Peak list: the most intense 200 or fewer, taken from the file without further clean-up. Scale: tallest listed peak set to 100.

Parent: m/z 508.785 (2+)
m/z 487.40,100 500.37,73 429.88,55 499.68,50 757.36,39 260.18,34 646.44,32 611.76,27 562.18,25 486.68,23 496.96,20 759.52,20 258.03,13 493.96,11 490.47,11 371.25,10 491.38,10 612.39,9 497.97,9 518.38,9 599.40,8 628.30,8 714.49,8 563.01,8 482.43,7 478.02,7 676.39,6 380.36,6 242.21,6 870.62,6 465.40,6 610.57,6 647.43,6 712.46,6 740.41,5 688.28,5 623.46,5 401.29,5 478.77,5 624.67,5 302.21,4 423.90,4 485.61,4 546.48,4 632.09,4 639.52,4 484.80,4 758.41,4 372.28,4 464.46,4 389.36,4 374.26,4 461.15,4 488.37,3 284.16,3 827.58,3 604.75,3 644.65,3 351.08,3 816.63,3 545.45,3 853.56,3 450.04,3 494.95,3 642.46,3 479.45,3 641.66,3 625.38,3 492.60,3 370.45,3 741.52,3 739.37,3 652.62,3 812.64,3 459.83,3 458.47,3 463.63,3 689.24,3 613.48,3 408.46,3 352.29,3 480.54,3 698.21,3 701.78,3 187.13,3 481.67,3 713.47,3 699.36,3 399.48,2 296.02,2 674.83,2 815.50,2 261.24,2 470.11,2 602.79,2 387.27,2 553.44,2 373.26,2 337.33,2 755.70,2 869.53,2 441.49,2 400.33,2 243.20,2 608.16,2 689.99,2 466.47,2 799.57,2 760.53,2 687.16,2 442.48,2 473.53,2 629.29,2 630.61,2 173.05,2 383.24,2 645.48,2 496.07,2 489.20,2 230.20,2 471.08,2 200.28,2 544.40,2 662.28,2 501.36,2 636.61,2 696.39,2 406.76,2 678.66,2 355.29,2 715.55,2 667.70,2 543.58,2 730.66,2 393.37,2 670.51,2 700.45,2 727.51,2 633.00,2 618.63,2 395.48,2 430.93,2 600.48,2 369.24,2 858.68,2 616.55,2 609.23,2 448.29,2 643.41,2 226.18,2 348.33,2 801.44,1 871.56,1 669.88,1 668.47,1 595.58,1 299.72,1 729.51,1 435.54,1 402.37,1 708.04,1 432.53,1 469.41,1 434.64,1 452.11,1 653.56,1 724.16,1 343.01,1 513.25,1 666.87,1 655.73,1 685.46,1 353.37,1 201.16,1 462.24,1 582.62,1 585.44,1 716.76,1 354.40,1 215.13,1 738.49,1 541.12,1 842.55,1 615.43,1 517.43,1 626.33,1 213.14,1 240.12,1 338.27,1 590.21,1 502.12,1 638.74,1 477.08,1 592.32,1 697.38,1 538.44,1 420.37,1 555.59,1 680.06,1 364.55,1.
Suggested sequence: EQLEKELK - 0.95
Molecular formula: C44H77N11O16
Share of listed intensity explained: 22%
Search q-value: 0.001
Source protein: Cell division protein DivIC (divIC, P37471)
Residues: 71-78
Species: Bacillus subtilis
Precursor neutral mass: 1015.555 Da
Stretches of unproven order: E1-Q2, E4-K5, L7-K8
Peak assignments: prec-18^2 499.68, b6 757.36, y2 260.18, y5 646.44, y6 759.52, b2 258.03, b3 371.25, b5 628.30, y5 13C 647.43, b6-17 740.41, b6 13C 758.41, b6-18 739.37, y7-18 869.53, y6 13C 760.53

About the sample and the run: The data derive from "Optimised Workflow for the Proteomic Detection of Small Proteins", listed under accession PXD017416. The sample was obtained from Bacillus subtilis subsp. subtilis str. 168. Sample details: strain: 168 trp+; material: cells; extract: Lys-C digest; method: LTQ Orbitrap Elite, CID. Fragmentation was carried out by CID. Low-resolution MS/MS; allow 0.5 m/z on fragment masses.